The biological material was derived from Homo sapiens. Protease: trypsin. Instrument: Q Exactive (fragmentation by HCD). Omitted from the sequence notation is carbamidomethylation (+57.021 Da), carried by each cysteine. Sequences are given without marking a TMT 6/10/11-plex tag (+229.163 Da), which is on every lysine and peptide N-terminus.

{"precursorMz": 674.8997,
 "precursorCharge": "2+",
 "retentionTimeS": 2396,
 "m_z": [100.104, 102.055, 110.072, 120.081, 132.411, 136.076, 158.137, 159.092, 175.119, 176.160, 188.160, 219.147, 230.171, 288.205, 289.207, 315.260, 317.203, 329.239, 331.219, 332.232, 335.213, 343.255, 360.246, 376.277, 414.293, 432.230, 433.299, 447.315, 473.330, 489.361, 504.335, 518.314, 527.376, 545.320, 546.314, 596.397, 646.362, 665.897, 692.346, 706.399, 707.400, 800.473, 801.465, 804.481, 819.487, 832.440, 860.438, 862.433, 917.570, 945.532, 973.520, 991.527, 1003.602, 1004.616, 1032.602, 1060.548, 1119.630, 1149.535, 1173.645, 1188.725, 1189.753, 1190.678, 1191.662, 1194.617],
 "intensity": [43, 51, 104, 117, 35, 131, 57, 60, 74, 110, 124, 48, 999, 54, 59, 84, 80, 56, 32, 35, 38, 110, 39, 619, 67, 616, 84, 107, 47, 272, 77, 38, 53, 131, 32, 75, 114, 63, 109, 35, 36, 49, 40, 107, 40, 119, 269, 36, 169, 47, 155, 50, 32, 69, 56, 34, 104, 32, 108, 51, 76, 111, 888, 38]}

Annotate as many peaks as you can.
y1 +K 376.277; y2 +L 489.361; y4 +EW 804.481; y5 +L 917.570; y6 +D 1032.602; b1 +S 317.203; b2 +D 432.230; b3 +L 545.320; b5 +EW 860.438; b6 +L 973.520; a1 289.207; a5 832.440; a6 945.532; precursor-H2O^2 665.897; imm(E) 102.055; imm(W) 159.092; cleaved tag 230.171

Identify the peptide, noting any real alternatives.
- SDLEWLK (0.90)